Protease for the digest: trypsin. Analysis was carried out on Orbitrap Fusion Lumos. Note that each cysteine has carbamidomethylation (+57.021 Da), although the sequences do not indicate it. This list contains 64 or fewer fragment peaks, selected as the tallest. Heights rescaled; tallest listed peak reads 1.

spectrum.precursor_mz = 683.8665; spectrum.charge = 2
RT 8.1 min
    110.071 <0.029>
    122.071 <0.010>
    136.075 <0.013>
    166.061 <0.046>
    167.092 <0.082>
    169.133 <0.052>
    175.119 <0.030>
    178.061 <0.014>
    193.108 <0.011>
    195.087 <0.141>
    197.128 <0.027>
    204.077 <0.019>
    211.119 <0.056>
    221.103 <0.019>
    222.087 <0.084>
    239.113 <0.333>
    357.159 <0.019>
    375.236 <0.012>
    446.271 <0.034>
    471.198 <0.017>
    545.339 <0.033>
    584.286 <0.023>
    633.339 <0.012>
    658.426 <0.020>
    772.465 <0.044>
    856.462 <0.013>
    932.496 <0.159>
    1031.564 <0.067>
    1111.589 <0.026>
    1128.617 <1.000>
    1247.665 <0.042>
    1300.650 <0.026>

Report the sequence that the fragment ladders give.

Precursor: m/z 683.8665; charge: 2+; neutral mass: 1365.718 Da.

The y ions, taken from the C-terminus, build up from water plus a proton (19.018):
y1 175.119: +156.101 = R
y3 375.236: +200.117 = possibly L/I + S, or T + V (order not shown)
y4 446.271: +71.035 = A
y5 545.339: +99.068 = V
y6 658.426: +113.087 = L/I
y7 772.465: +114.039 = N
y8 932.496: +160.031 = C(+57.02)
y9 1031.564: +99.068 = V
y10 1128.617: +97.053 = P
MH+ minus the last y ion: 238.11 = possibly H + T (order not shown)

That gives [238.11]PVCNLVA[200.117]R; these steps do not settle the rest. L is written for L/I.

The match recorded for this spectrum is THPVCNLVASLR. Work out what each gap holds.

- TH: calculated 238.107, observed 238.11
- SL: calculated 200.116, observed 200.117
The peptide's calculated mass is 1365.719 Da.

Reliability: 0.99
Assignments: 175.119: y1, 375.236: y3, 446.271: y4, 545.339: y5, 658.426: y6, 772.465: y7, 932.496: y8, 1031.564: y9, 1128.617: y10, 633.339: y11(2+), 239.113: b2, 1111.589: y10-17, 1247.665: y11-18, 221.103: b2-18, 211.119: a2, 169.133: internal PV-28, 197.128: internal PV, 357.159: internal PVC, 471.198: internal PVCN, 584.286: internal PVCNL, 110.071: imm H